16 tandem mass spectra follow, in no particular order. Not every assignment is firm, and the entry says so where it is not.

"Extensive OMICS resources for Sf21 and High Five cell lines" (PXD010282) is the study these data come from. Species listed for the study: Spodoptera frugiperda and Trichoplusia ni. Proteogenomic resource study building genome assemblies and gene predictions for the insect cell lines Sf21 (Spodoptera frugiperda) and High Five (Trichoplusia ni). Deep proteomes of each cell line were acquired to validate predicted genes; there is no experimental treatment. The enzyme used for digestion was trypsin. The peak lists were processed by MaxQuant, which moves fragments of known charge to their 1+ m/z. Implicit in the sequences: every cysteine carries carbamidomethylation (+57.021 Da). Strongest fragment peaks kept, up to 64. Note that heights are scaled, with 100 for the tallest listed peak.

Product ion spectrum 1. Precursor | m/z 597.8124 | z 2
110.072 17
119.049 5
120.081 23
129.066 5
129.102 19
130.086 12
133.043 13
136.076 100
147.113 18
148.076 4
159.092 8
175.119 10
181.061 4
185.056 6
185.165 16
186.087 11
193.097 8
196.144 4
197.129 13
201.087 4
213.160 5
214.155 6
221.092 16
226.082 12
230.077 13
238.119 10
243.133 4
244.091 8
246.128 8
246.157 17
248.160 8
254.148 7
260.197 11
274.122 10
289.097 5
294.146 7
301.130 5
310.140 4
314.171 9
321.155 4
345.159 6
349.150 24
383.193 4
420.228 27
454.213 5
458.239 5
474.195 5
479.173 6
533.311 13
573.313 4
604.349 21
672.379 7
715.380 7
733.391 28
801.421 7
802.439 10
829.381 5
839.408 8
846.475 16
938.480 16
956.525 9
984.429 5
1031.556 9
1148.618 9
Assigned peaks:
* 129.102 = y1-H2O
* 130.086 = y1-NH3
* 133.043 = Imm-C(cam)
* 136.076 = Imm-Y
* 147.113 = y1
* 186.087 = internal GQ
* 193.097 = a2
* 201.087 = internal EA
* 221.092 = b2
* 243.133 = internal IE
* 246.128 = internal LC-CO
* 260.197 = y2
* 274.122 = internal LC
* 314.171 = internal IEA
* 321.155 = a3
* 345.159 = internal ALC
* 349.150 = b3
* 420.228 = y3
* 533.311 = y4
* 604.349 = y5
* 715.380 = y6-H2O
* 733.391 = y6
* 846.475 = y7
* 956.525 = y8-H2O
* 1031.556 = y9
Candidates: {"YGQIEALCLK": "99%"}
Chemical formula: C53H87N13O16S
Theoretical neutral mass: 1193.6114 Da
Precursor error: -1.0 ppm
Source protein: Importin subunit alpha (LOC118280503, A0A2H1VR97)
Measured neutral mass: 1193.610 Da

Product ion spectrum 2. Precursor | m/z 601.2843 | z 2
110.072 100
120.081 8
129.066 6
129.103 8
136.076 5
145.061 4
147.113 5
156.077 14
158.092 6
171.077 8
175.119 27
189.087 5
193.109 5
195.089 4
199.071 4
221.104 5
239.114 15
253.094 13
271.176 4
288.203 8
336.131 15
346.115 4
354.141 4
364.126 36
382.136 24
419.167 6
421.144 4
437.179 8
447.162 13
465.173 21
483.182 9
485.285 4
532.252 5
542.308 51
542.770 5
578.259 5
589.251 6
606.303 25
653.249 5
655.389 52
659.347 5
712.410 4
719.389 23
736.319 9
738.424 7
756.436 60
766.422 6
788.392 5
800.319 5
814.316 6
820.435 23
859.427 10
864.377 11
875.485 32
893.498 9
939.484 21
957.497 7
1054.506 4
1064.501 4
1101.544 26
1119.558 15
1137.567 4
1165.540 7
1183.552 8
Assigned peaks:
* 110.072 = Imm-H
* 158.092 = y1-NH3
* 175.119 = y1
* 221.104 = internal HT-H2O
* 239.114 = internal HT
* 253.094 = internal DH
* 271.176 = y2-NH3
* 288.203 = y2
* 354.141 = a3
* 364.126 = b3-H2O
* 382.136 = b3
* 465.173 = b4-H2O
* 483.182 = b4
* 485.285 = y4-CH4SO
* 532.252 = y4-NH3
* 542.308 = y5-CH4SO
* 578.259 = b5-H2O
* 606.303 = y5
* 655.389 = y6-CH4SO
* 719.389 = y6
* 756.436 = y7-CH4SO
* 820.435 = y7
* 893.498 = y8-CH4SO
* 939.484 = y8-H2O
* 957.497 = y8
* 1054.506 = y9-H2O
Candidates: {"EDHTLGNM[Oxidation]IR": "99%"}
Chemical formula: C48H80N16O18S
Theoretical neutral mass: 1200.5557 Da
Precursor error: -1.4 ppm
Source protein: DNA-directed RNA polymerase II subunit RPB11 (LOC118266972, A0A2H1WXU7)
Measured neutral mass: 1200.554 Da

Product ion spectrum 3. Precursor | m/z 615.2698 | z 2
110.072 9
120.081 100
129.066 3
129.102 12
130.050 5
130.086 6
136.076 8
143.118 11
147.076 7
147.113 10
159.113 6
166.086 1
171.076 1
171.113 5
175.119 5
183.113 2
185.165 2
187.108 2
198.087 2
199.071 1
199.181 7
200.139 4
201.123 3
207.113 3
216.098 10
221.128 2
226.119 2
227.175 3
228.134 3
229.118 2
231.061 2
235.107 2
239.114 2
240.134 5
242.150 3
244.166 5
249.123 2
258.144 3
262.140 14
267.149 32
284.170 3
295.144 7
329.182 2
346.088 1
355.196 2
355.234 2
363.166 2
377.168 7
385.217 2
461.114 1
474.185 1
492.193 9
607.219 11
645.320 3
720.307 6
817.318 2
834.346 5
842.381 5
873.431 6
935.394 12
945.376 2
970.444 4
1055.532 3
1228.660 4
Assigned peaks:
* 120.081 = Imm-F
* 129.102 = y1-H2O
* 130.086 = y1-NH3
* 147.113 = y1
* 198.087 = internal TN-H2O
* 200.139 = internal NI-CO
* 201.123 = internal ID-CO
* 216.098 = internal TN
* 221.128 = internal FT-CO
* 228.134 = internal NI
* 229.118 = internal ID
* 231.061 = internal DD
* 249.123 = internal FT
* 262.140 = y2
* 267.149 = a2
* 295.144 = b2
* 329.182 = internal TNI
* 346.088 = internal DDD
* 363.166 = internal FTN
* 377.168 = y3
* 461.114 = internal DDDD
* 474.185 = y4-H2O
* 492.193 = y4
* 607.219 = y5
* 720.307 = y6
* 817.318 = y7-NH3
* 834.346 = y7
* 935.394 = y8
Candidates: {"FFTNIDDDDK": "99%"}
Chemical formula: C54H76N12O21
Theoretical neutral mass: 1228.5248 Da
Precursor error: +0.2 ppm
Measured neutral mass: 1228.525 Da

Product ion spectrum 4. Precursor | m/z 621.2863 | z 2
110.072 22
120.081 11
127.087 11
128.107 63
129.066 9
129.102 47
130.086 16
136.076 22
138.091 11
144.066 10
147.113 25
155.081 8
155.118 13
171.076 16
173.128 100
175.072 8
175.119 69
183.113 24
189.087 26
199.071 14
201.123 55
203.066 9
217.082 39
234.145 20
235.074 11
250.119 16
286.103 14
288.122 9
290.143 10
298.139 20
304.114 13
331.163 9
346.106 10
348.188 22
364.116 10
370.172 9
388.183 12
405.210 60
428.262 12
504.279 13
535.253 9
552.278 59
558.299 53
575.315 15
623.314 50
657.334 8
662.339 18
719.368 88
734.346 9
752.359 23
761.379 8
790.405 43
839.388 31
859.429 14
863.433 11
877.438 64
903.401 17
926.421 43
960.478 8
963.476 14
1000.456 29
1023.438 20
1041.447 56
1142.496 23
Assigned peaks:
* 120.081 = Imm-F
* 129.102 = y1-H2O
* 130.086 = y1-NH3
* 147.113 = y1
* 173.128 = a2
* 175.072 = internal SS
* 183.113 = b2-H2O
* 189.087 = internal TD-CO
* 199.071 = internal TD-H2O
* 201.123 = b2
* 203.066 = internal DS
* 217.082 = internal TD
* 234.145 = y2
* 286.103 = internal TDS-H2O
* 288.122 = internal SEA
* 298.139 = b3-H2O
* 304.114 = internal TDS
* 331.163 = y3-NH3
* 348.188 = y3
* 388.183 = y4-NH3
* 405.210 = y4
* 535.253 = y5-NH3
* 552.278 = y5
* 623.314 = y6
* 734.346 = y7-H2O
* 752.359 = y7
* 839.388 = y8
* 926.421 = y9
* 1023.438 = y10-H2O
* 1041.447 = y10
* 1142.496 = y11
Candidates: {"VTDSSEAFGNSK": "99%"}
Chemical formula: C51H80N14O22
Theoretical neutral mass: 1240.5572 Da
Precursor error: +0.7 ppm
Measured neutral mass: 1240.558 Da

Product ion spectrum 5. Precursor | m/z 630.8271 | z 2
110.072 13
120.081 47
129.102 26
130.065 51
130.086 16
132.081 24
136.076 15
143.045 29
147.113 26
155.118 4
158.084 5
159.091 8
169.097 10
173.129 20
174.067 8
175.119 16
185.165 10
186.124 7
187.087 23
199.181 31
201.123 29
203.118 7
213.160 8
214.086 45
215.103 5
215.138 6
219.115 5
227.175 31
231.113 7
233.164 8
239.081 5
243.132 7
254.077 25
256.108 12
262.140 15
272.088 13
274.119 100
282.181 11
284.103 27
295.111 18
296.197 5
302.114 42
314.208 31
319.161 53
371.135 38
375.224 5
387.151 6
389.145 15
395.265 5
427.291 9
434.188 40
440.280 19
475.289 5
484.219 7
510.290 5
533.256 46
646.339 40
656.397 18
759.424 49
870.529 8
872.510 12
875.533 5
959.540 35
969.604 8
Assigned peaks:
* 129.102 = y1-H2O
* 130.086 = y1-NH3
* 147.113 = y1
* 159.091 = Imm-W
* 173.129 = internal SI-CO
* 185.165 = internal IV-CO
* 199.181 = internal II-CO
* 201.123 = internal SI
* 213.160 = internal IV
* 215.103 = internal VD
* 227.175 = internal II
* 262.140 = y2
* 274.119 = a2
* 284.103 = b2-H2O
* 296.197 = internal SII-H2O
* 302.114 = b2
* 314.208 = internal SII
* 319.161 = y3
* 371.135 = b3-H2O
* 387.151 = internal VDGD
* 389.145 = b3
* 427.291 = internal SIII
* 434.188 = y4
* 484.219 = b4-H2O
* 533.256 = y5
* 646.339 = y6
* 759.424 = y7
* 872.510 = y8
* 959.540 = y9
Candidates: {"DWSIIIVDGDK": "99%"}
Chemical formula: C57H89N13O19
Theoretical neutral mass: 1259.6398 Da
Precursor error: -0.1 ppm
Measured neutral mass: 1259.640 Da

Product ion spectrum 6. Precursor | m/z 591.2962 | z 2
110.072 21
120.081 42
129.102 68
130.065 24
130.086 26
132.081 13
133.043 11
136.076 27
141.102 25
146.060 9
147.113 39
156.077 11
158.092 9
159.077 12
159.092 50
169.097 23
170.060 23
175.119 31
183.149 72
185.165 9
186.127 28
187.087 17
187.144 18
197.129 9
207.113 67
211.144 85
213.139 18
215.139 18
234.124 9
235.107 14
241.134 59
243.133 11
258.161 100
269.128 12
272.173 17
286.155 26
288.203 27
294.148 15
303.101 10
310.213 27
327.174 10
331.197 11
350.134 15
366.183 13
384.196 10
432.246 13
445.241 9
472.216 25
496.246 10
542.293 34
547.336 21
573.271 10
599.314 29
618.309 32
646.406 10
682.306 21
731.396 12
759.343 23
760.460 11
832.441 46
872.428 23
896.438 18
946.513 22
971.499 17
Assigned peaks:
* 129.102 = y1-H2O
* 130.086 = y1-NH3
* 147.113 = y1
* 159.092 = Imm-W
* 258.161 = a2
* 286.155 = b2
* 294.148 = y2
* 331.197 = y3-CH4SO
* 432.246 = y4-CH4SO
* 496.246 = y4
* 618.309 = y6-CH4SO
* 682.306 = y6
* 731.396 = y7-CH4SO
* 832.441 = y8-CH4SO
* 896.438 = y8
Candidates: {"WVTIGETTM[Oxidation]K": "99%"}
Chemical formula: C52H84N12O17S
Theoretical neutral mass: 1180.5798 Da
Precursor error: -1.7 ppm
Measured neutral mass: 1180.578 Da

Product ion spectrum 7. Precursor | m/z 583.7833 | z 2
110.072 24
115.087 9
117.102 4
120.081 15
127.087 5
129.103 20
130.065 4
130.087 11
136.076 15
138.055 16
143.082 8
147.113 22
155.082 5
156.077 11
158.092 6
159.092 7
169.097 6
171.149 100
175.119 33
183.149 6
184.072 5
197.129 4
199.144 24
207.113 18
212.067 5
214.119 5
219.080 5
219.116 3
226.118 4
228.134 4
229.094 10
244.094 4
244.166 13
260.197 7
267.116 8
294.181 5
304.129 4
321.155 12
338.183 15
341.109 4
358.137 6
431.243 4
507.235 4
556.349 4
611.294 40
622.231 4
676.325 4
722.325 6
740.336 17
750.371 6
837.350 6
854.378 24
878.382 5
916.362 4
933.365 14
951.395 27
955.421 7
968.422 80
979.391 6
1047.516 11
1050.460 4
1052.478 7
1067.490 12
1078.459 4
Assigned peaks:
* 136.076 = Imm-Y
* 158.092 = y1-NH3
* 159.092 = Imm-W
* 171.149 = a2
* 175.119 = y1
* 199.144 = b2
* 214.119 = internal VN
* 229.094 = internal NN
* 244.094 = internal NE
* 321.155 = y2-NH3
* 338.183 = y2
* 358.137 = internal NNE
* 507.235 = y3-NH3
* 611.294 = y4
* 722.325 = y5-H2O
* 740.336 = y5
* 837.350 = y6-NH3
* 854.378 = y6
* 951.395 = y7-NH3
* 968.422 = y7
* 1050.460 = y8-NH3
* 1067.490 = y8
Candidates: {"VVNNESWYR": "99%"}
Chemical formula: C52H75N15O16
Theoretical neutral mass: 1165.5516 Da
Precursor error: +0.4 ppm
Measured neutral mass: 1165.552 Da

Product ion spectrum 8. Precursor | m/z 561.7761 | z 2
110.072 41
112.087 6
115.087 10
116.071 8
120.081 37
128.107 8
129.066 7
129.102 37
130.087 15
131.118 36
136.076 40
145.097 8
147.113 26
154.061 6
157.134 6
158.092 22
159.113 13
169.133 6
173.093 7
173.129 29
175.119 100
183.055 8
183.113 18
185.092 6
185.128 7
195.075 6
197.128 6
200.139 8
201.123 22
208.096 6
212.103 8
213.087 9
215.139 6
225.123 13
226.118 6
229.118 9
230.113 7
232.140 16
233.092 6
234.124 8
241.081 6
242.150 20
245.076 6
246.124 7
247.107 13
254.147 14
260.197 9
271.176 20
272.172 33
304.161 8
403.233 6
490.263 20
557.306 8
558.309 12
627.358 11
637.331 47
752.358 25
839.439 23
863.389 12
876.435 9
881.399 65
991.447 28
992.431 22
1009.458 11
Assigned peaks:
* 112.087 = Imm-R-NH3
* 120.081 = Imm-F
* 158.092 = y1-NH3
* 175.119 = y1
* 201.123 = internal VE-CO
* 225.123 = b2-NH3
* 229.118 = internal VE
* 242.150 = b2
* 245.076 = internal ED
* 304.161 = y2
* 403.233 = y3
* 490.263 = y4
* 637.331 = y5
* 752.358 = y6
* 863.389 = y7-H2O
* 881.399 = y7
* 991.447 = y8-H2O
* 992.431 = y8-NH3
* 1009.458 = y8
Candidates: {"IQEDFSVER": "65%", "LQEDFSVER": "35%"}
The I/L forms fit the peaks equally well.
Measured neutral mass: 1121.538 Da

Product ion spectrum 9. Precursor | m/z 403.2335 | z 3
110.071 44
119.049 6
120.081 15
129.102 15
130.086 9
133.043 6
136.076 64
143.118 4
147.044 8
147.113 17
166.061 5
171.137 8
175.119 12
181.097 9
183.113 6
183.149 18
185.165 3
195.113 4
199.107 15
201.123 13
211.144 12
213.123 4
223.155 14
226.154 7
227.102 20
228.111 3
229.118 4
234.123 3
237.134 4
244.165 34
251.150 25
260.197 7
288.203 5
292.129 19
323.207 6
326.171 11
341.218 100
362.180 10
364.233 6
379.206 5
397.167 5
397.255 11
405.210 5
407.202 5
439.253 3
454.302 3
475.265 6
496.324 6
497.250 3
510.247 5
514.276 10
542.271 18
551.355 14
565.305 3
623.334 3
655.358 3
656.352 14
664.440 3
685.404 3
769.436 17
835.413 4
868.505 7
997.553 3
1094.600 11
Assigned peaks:
* 110.071 = Imm-H
* 129.102 = y1-H2O
* 130.086 = y1-NH3
* 133.043 = Imm-C(cam)
* 147.113 = y1
* 183.149 = a2
* 211.144 = b2
* 260.197 = y2
* 326.171 = internal PEV
* 397.167 = internal CVH
* 397.255 = y3
* 439.253 = b4
* 496.324 = y4
* 510.247 = internal LCVH
* 656.352 = y5
* 769.436 = y6
* 868.505 = y7
* 997.553 = y8
* 1094.600 = y9
Candidates: {"LPEVLCVHLK": "99%"}
Chemical formula: C55H94N14O14S
Theoretical neutral mass: 1206.6795 Da
Precursor error: -0.7 ppm
Measured neutral mass: 1206.679 Da

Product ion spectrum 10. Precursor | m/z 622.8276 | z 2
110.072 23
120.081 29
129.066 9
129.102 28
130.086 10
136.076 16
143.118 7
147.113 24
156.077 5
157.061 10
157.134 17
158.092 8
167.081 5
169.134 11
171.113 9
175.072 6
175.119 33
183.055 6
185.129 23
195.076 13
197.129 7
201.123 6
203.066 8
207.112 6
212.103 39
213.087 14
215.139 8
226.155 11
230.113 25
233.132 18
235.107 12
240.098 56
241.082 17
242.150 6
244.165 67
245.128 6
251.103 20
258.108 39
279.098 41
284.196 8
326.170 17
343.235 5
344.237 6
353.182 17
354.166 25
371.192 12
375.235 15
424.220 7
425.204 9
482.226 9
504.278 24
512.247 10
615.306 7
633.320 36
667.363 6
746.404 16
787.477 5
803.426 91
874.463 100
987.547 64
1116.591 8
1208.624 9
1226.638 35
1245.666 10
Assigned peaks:
* 129.066 = internal AG
* 143.118 = internal GL-CO
* 157.134 = internal IA-CO
* 158.092 = y1-NH3
* 171.113 = internal GL
* 175.119 = y1
* 185.129 = internal IA
* 201.123 = internal LS
* 230.113 = a2
* 240.098 = b2-H2O
* 241.082 = b2-NH3
* 242.150 = internal IAG
* 258.108 = b2
* 353.182 = b3-H2O
* 354.166 = b3-NH3
* 371.192 = b3
* 375.235 = y3
* 424.220 = b4-H2O
* 425.204 = b4-NH3
* 482.226 = b5-NH3
* 504.278 = y4
* 615.306 = y5-H2O
* 633.320 = y5
* 746.404 = y6
* 803.426 = y7
* 874.463 = y8
* 987.547 = y9
* 1116.591 = y10
Candidates: {"QEIAGLEELSR": "99%"}
Chemical formula: C52H89N15O20
Theoretical neutral mass: 1243.6408 Da
Precursor error: -0.1 ppm
Measured neutral mass: 1243.641 Da

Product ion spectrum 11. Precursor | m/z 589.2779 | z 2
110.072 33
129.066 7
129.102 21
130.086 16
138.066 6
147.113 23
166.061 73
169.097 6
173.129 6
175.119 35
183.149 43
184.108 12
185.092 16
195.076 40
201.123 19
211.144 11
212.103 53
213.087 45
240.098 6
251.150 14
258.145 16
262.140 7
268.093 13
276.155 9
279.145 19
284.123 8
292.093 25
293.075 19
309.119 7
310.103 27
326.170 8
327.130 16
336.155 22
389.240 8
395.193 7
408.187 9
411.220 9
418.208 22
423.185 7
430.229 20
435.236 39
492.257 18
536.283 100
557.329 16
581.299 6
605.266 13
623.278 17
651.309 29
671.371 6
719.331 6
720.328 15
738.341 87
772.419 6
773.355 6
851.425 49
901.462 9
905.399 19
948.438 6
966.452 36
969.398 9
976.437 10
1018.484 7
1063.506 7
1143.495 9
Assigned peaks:
* 173.129 = internal IS-CO
* 175.119 = y1
* 184.108 = a2
* 185.092 = internal PD-CO
* 195.076 = b2-NH3
* 201.123 = internal IS
* 212.103 = b2
* 213.087 = internal PD
* 309.119 = b3-H2O
* 310.103 = b3-NH3
* 326.170 = internal PDI
* 327.130 = b3
* 418.208 = y3-NH3
* 423.185 = b4-NH3
* 435.236 = y3
* 536.283 = y4
* 651.309 = y5
* 720.328 = y6-H2O
* 738.341 = y6
* 851.425 = y7
* 948.438 = y8-H2O
* 966.452 = y8
* 1063.506 = y9
Candidates: {"NPDISDTPYR": "99%"}
Chemical formula: C50H76N14O19
Theoretical neutral mass: 1176.5411 Da
Precursor error: +0.1 ppm
Measured neutral mass: 1176.541 Da

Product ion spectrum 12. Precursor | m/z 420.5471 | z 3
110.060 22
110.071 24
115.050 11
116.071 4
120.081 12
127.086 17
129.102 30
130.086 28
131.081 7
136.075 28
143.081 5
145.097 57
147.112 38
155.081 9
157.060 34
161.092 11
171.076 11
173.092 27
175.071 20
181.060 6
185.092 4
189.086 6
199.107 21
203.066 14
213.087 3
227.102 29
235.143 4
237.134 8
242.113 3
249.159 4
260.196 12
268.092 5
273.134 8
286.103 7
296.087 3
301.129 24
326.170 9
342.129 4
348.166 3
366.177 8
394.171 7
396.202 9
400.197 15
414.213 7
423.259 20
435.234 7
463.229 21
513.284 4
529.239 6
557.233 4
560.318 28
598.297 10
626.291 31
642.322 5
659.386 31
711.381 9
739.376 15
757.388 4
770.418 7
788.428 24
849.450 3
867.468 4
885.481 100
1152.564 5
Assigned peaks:
* 110.071 = Imm-H
* 129.102 = y1-H2O
* 130.086 = y1-NH3
* 136.075 = Imm-Y
* 145.097 = a2
* 147.112 = y1
* 155.081 = b2-H2O
* 161.092 = internal TS-CO
* 171.076 = internal TS-H2O
* 173.092 = b2
* 175.071 = internal SD-CO
* 185.092 = internal DP-CO
* 189.086 = internal TS
* 199.107 = internal PE-CO
* 203.066 = internal SD
* 213.087 = internal DP
* 227.102 = internal PE
* 237.134 = internal VH
* 242.113 = b3-H2O
* 260.196 = y2
* 273.134 = internal HY-CO
* 301.129 = internal HY
* 326.170 = internal PEV
* 342.129 = internal DPE
* 348.166 = internal EVH-H2O
* 366.177 = internal EVH
* 400.197 = internal VHY
* 414.213 = internal HYL
* 423.259 = y3
* 463.229 = internal PEVH
* 513.284 = internal VHYL
* 529.239 = internal EVHY
* 560.318 = y4
* 626.291 = internal PEVHY
* 659.386 = y5
* 739.376 = internal PEVHYL
* 770.418 = y6-H2O
* 788.428 = y6
* 867.468 = y7-H2O
* 885.481 = y7
Candidates: {"ATSDPEVHYLK": "99%"}
Chemical formula: C56H86N14O19
Theoretical neutral mass: 1258.6194 Da
Precursor error: +0.1 ppm
Measured neutral mass: 1258.619 Da

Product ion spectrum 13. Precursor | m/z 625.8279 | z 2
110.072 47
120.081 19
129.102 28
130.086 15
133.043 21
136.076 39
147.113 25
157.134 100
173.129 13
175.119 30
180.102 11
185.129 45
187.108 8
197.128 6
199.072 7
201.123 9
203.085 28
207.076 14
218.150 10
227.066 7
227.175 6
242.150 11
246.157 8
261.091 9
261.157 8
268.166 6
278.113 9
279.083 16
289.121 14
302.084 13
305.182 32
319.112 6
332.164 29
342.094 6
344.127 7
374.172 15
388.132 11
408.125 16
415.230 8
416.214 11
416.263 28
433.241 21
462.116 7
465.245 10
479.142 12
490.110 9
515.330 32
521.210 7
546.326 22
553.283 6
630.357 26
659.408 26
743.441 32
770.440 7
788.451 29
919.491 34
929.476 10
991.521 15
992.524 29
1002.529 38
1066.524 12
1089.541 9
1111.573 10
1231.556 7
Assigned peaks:
* 129.102 = y1-H2O
* 130.086 = y1-NH3
* 147.113 = y1
* 157.134 = a2
* 185.129 = b2
* 201.123 = y2-NH3
* 218.150 = y2
* 268.166 = b3-CH4SO
* 305.182 = y3
* 332.164 = b3
* 374.172 = internal MEL
* 408.125 = internal M[Oxidation]ME
* 415.230 = y4-H2O
* 416.214 = y4-NH3
* 433.241 = y4
* 521.210 = internal IM[Oxidation]ME
* 546.326 = y5
* 659.408 = y6
* 770.440 = y7-H2O
* 788.451 = y7
* 919.491 = y8
* 1002.529 = y9-CH4SO
* 1066.524 = y9
Candidates: {"AIM[Oxidation]MELLQSAK": "99%"}
Chemical formula: C53H95N13O17S2
Theoretical neutral mass: 1249.6410 Da
Precursor error: +0.2 ppm
Measured neutral mass: 1249.641 Da

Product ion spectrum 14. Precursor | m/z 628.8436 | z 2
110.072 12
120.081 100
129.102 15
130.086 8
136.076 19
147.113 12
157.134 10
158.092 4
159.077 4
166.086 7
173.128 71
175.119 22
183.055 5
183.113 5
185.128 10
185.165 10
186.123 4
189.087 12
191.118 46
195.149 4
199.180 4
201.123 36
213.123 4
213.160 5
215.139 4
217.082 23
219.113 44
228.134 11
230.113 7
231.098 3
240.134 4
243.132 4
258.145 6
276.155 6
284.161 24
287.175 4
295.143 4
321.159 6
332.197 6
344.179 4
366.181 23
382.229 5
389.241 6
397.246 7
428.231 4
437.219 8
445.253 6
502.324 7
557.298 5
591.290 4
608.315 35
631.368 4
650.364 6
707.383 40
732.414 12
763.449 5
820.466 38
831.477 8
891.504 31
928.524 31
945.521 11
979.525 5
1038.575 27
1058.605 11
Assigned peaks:
* 120.081 = Imm-F
* 136.076 = Imm-Y
* 157.134 = internal AL-CO
* 158.092 = y1-NH3
* 175.119 = y1
* 185.128 = internal AL
* 185.165 = internal LV-CO
* 191.118 = a2
* 213.160 = internal LV
* 219.113 = b2
* 295.143 = internal FF
* 332.197 = internal FAL
* 366.181 = b3
* 437.219 = b4
* 445.253 = y4
* 591.290 = y5-NH3
* 608.315 = y5
* 707.383 = y6
* 820.466 = y7
* 891.504 = y8
* 1038.575 = y9
Candidates: {"AFFALVYNGVR": "99%"}
Chemical formula: C61H89N15O14
Theoretical neutral mass: 1255.6713 Da
Precursor error: +1.0 ppm
Measured neutral mass: 1255.673 Da

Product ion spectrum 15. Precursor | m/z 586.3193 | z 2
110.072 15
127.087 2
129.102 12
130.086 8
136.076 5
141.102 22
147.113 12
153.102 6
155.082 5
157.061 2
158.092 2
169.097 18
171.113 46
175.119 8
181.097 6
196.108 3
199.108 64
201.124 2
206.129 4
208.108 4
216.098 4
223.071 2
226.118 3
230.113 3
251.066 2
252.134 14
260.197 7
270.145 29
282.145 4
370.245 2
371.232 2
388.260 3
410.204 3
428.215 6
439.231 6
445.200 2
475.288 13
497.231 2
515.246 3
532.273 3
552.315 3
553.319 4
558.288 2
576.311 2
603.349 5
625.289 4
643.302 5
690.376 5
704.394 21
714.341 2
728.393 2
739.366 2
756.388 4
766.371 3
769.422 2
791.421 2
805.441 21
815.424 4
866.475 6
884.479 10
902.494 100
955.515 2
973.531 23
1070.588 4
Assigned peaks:
* 129.102 = y1-H2O
* 130.086 = y1-NH3
* 141.102 = internal PA-CO
* 147.113 = y1
* 169.097 = internal PA
* 171.113 = a2
* 181.097 = b2-H2O
* 199.108 = b2
* 216.098 = internal QS
* 230.113 = internal TQ
* 252.134 = b3-H2O
* 260.197 = y2
* 270.145 = b3
* 370.245 = y3-H2O
* 371.232 = y3-NH3
* 428.215 = internal PTTQ
* 475.288 = y4
* 515.246 = internal PTTQS
* 603.349 = y5
* 643.302 = internal PTTQSQ
* 704.394 = y6
* 766.371 = b8-H2O
* 805.441 = y7
* 884.479 = y8-H2O
* 902.494 = y8
* 955.515 = y9-H2O
* 973.531 = y9
* 1070.588 = y10
Candidates: {"TPAPTTQSQLK": "99%"}
Chemical formula: C50H86N14O18
Theoretical neutral mass: 1170.6245 Da
Precursor error: -0.3 ppm
Measured neutral mass: 1170.624 Da

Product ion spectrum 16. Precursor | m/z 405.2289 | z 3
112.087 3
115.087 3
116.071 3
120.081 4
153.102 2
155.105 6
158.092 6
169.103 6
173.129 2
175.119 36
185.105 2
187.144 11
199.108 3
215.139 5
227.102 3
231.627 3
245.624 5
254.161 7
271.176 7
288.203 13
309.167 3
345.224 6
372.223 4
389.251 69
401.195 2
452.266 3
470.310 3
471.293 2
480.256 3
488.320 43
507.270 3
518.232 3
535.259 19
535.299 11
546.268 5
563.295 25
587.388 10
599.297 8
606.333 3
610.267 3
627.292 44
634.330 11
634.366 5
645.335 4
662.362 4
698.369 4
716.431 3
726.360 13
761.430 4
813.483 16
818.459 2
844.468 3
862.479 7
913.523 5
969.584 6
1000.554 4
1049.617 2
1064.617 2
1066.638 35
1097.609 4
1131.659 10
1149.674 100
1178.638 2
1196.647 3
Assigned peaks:
* 112.087 = Imm-R-NH3
* 158.092 = y1-NH3
* 175.119 = y1
* 187.144 = internal TI-CO
* 199.108 = internal PE-CO
* 215.139 = internal TI
* 227.102 = internal PE
* 254.161 = internal PR
* 271.176 = y2-NH3
* 288.203 = y2
* 372.223 = y3-NH3
* 389.251 = y3
* 401.195 = b3
* 470.310 = y4-H2O
* 471.293 = y4-NH3
* 480.256 = internal PRPE
* 488.320 = y4
* 563.295 = b5-CH4SO
* 587.388 = y5
* 599.297 = a5
* 610.267 = b5-NH3
* 627.292 = b5
* 662.362 = b6-CH4SO
* 698.369 = a6
* 716.431 = y6
* 726.360 = b6
* 761.430 = b7-CH4SO
* 813.483 = y7
* 862.479 = b8-CH4SO
* 969.584 = y8
* 1049.617 = y9-NH3
* 1066.638 = y9
Candidates: {"M[Oxidation]PRPEVVTIR": "99%"}
Chemical formula: C52H92N16O15S
Theoretical neutral mass: 1212.6649 Da
Precursor error: -0.0 ppm
Source protein: Piwi-like protein Siwi (LOC118265711, A0A2H1VJ96)
Measured neutral mass: 1212.665 Da